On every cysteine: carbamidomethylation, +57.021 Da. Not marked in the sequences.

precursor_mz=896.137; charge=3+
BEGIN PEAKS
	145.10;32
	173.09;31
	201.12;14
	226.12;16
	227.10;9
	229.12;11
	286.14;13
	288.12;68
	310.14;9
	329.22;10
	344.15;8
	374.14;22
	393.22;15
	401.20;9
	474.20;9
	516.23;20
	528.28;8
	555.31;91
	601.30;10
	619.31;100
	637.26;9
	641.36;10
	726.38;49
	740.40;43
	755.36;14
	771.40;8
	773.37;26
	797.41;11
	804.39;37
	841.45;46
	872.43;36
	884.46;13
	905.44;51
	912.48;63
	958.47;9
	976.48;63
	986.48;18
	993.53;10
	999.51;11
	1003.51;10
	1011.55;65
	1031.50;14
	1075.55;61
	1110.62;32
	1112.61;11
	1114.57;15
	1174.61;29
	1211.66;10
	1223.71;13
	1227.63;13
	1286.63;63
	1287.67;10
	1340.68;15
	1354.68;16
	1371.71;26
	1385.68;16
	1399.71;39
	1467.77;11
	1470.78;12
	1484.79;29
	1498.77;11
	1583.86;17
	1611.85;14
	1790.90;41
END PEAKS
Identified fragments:
- 393.22: y3
- 619.31: y5
- 804.39: y7
- 905.44: y8
- 976.48: y9
- 1075.55: y10
- 1174.61: y11
- 173.09: b2
- 288.12: b3
- 401.20: b4
- 516.23: b5
- 773.37: b7
- 872.43: b8
- 986.48: b9
- 1114.57: b10
- 1286.63: b12
- 1399.71: b13
- 1611.85: b15
- 329.22: y3-CH4SO
- 555.31: y5-CH4SO
- 601.30: y5-H2O
- 740.40: y7-CH4SO
- 841.45: y8-CH4SO
- 912.48: y9-CH4SO
- 958.47: y9-H2O
- 1011.55: y10-CH4SO
- 1110.62: y11-CH4SO
- 1223.71: y12-CH4SO
- 755.36: b7-H2O
- 145.10: a2
- 1371.71: a13
- 1583.86: a15
- 201.12: internal-DL-CO
- 226.12: internal-QP
- 227.10: internal-PE
- 229.12: internal-DL
- 344.15: internal-DLD
- 374.14: internal-PEM(ox)
Peptide matches:
1. TADLDKEVNKGDILVVATGQPEM(ox)VK [0.99]
Backbone bonds with an ion: 17 of 24
Observed mass: 2685.389 Da

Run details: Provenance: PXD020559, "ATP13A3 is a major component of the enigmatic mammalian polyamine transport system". Organism(s): Cricetulus griseus. Proteins were cut into peptides with trypsin. Mass spectrometer: Q Exactive HF. Multiply charged fragments may be listed at their singly charged m/z, since the data were charge-deconvoluted.